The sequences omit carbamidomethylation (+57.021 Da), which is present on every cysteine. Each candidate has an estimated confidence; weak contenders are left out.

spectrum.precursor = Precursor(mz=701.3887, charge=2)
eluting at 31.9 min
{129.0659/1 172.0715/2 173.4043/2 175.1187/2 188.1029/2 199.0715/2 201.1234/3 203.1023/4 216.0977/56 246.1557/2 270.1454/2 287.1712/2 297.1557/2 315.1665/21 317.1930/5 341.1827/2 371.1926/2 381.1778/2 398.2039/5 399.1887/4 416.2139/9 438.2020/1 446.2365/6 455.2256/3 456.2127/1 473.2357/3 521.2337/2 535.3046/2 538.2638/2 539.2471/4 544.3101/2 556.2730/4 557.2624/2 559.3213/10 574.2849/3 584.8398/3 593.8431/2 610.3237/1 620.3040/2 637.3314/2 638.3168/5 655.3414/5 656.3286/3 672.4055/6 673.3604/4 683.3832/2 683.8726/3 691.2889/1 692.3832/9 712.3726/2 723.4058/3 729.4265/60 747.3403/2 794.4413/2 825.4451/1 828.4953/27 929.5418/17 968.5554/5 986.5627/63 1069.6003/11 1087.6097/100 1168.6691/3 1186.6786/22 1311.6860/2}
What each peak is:
| m/z | ion |
|---|---|
| 175.12 | y1 +R |
| 246.16 | y2 +A |
| 317.19 | y3 +A |
| 446.24 | y4 +E |
| 559.32 | y5 +L |
| 672.41 | y6 +L |
| 729.43 | y7 +G |
| 828.50 | y8 +V |
| 929.54 | y9 +T |
| 986.56 | y10 +G |
| 1087.61 | y11 +T |
| 544.31 | y11(2+) |
| 1186.68 | y12 +V |
| 593.84 | y12(2+) |
| 216.10 | b2 +TN |
| 315.17 | b3 +V |
| 416.21 | b4 +T |
| 473.24 | b5 +G |
| 574.28 | b6 +T |
| 968.56 | y10-H2O |
| 1069.60 | y11-H2O |
| 535.30 | y11-H2O(2+) |
| 1168.67 | y12-H2O |
| 584.84 | y12-H2O(2+) |
| 199.07 | b2-NH3 |
| 297.16 | b3-H2O |
| 398.20 | b4-H2O |
| 399.19 | b4-NH3 |
| 455.23 | b5-H2O |
| 456.21 | b5-NH3 |
| 556.27 | b6-H2O |
| 557.26 | b6-NH3 |
| 655.34 | b7-H2O |
| 656.33 | b7-NH3 |
| 825.45 | b9-H2O |
| 188.10 | a2 |
| 287.17 | a3 |
| 692.38 | prec-H2O(2+) |
| 201.12 | internal-VT |
Leading candidate: TNVTGTVGLLEAAR
Estimated confidence: almost certain, 99%
Molecular formula: C59H104N18O21
Matched intensity: 89%
Protein match: dTDP-glucose 4,6-dehydratase (rffG1, A0A0D8FY04)
Neutral mass: 1400.763 Da

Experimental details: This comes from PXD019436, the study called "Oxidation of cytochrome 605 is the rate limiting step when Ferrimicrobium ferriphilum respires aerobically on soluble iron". Species sampled: Ferrimicrobium acidiphilum DSM 19497. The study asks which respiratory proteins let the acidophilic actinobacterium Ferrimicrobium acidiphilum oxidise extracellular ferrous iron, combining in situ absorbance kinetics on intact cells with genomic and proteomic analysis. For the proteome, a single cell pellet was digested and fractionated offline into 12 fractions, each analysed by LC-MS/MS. Digestion was done with trypsin. The spectra come from Orbitrap Fusion, and fragmentation was by HCD.